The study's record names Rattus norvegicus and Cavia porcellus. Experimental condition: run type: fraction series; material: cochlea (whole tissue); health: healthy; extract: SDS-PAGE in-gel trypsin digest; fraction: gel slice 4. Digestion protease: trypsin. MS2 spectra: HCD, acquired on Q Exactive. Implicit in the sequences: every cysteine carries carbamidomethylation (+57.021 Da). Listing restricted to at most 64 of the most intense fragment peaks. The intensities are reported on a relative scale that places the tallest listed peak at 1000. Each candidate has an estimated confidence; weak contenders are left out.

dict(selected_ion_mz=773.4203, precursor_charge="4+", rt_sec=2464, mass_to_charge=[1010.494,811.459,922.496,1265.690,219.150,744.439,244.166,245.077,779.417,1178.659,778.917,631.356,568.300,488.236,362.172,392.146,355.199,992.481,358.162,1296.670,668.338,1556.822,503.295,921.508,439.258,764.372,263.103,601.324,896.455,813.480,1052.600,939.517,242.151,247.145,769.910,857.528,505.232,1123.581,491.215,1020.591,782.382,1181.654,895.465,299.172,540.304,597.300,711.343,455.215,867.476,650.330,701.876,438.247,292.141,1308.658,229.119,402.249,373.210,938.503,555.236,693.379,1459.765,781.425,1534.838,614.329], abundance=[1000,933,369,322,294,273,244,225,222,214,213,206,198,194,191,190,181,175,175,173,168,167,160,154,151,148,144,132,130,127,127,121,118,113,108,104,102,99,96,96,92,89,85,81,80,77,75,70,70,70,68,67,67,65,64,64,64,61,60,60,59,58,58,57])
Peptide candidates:
- EAVRPDGGLDIQGLLPGHSGTYILQTLNR (confidence 99%)
PTMs: none; Chemical formula: C135H220N40O43; Precursor mass error: +8.5 ppm; Share of listed intensity explained: 47%; Backbone bonds with an ion: 17 of 28; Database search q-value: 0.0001; Species: Cavia porcellus; Stretches of unproven order: E1-D6, Q12-G13, G20-T21, L27-R29
Fragment ions:
229.119 → int(LD)
242.151 → int(IQ)
292.141 → int(PGH)
299.172 → int(IQG)
402.249 → y3
438.247 → b4-H2O
503.295 → y4
614.329 → y5-NH3
631.356 → y5
650.330 → b6-H2O
668.338 → b6
701.876 → y12++
744.439 → y6
764.372 → b8-H2O
769.910 → y14-H2O++
778.917 → y14++
779.417 → y14++ isotope
782.382 → b8
857.528 → y7
867.476 → a9
895.465 → b9
992.481 → b10-H2O
1010.494 → b10
1020.591 → y8
1123.581 → b11
1178.659 → y10
1265.690 → y11
1308.658 → b13
1459.765 → y13
1534.838 → b15
1556.822 → y14
Probable co-eluting peptide: VFDELQPLIDEPK/2 at m/z 771.91, with y2 244.166, b2 247.145, b3 362.172, y3 373.210, y4 488.236, b4 491.215, y5 601.324, y7 811.459, y8 939.517, y9 1052.600, y10 1181.654, y11 1296.670